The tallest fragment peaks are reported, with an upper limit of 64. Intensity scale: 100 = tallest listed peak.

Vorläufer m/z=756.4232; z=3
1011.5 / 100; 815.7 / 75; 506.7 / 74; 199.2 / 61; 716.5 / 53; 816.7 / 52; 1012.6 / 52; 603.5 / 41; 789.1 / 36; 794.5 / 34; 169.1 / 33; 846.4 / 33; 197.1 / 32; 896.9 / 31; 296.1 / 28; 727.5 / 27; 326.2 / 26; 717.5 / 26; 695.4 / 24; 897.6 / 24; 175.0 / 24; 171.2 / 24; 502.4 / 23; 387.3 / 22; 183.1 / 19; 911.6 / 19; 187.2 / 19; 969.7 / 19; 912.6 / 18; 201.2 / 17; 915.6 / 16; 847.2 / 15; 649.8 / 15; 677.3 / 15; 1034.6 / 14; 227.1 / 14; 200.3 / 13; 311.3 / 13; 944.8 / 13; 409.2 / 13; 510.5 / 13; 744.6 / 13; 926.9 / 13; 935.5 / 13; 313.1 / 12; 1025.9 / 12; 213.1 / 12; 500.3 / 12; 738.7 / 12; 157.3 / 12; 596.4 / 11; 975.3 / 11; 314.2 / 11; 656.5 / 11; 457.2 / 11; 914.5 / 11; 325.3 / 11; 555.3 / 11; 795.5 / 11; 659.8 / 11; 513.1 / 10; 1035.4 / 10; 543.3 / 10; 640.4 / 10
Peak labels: y9 = 1011.5, y7 = 815.7, y9²⁺ = 506.7, a2 = 199.2, y6 = 716.5, y9 M+1 = 1012.6, y5 = 603.5, b8 = 727.5, y6 M+1 = 717.5, y8-NH3 = 897.6, y1 = 175.0, y4 = 502.4, y3 = 387.3, b10 = 969.7, y12²⁺ = 649.8, b14²⁺ = 677.3, b2 = 227.1, b7 = 656.5, y8 = 914.5, b6 = 555.3
Likeliest peptide: LIAGAETAIETGEPVVLTDVIR (prob. 99%)
Formula: C100H171N25O34
Error: +2.5 ppm
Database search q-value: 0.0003
Neutral mass: 2266.248 Da

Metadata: The sample was sourced from Methylorubrum extorquens PA1. Sample details: strain: PA1; material: bacterial cells. Digested with trypsin. How were the spectra acquired? On Orbitrap Fusion, using HCD. Expect fragment mass errors of up to 0.5 m/z.